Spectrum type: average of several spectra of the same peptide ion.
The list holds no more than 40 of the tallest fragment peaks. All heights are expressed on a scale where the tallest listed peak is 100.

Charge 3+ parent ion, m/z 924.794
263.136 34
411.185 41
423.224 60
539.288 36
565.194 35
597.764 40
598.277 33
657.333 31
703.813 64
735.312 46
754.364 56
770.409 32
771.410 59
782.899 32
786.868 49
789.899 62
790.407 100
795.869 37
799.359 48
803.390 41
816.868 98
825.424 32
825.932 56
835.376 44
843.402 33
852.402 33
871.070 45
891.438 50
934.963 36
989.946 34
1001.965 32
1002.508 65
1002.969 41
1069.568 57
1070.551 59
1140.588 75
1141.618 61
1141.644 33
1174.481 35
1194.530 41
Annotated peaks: 423.224 (y3), 657.333 (y5), 770.409 (y6), 1069.568 (y9), 1140.588 (y10), 789.899 (y14²⁺), 825.424 (y15²⁺), 1194.530 (b11), 597.764 (b11²⁺), 816.868 (b15²⁺), 852.402 (b16²⁺), 1001.965 (b19²⁺), 989.946 (y18-NH3²⁺), 843.402 (b16-H2O²⁺), 790.407 (y14²⁺ M+1), 825.932 (y15²⁺ M+1)
Peptide call: TFVKDEGQSMAPNQVAGEILSFFTR
How sure: 90%
Theoretical neutral mass: 2771.3589 Da
Matched intensity: 43%
Cleavages seen: 7 of 24

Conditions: This sample is of Zea mays origin. Fragmentation mode: CID.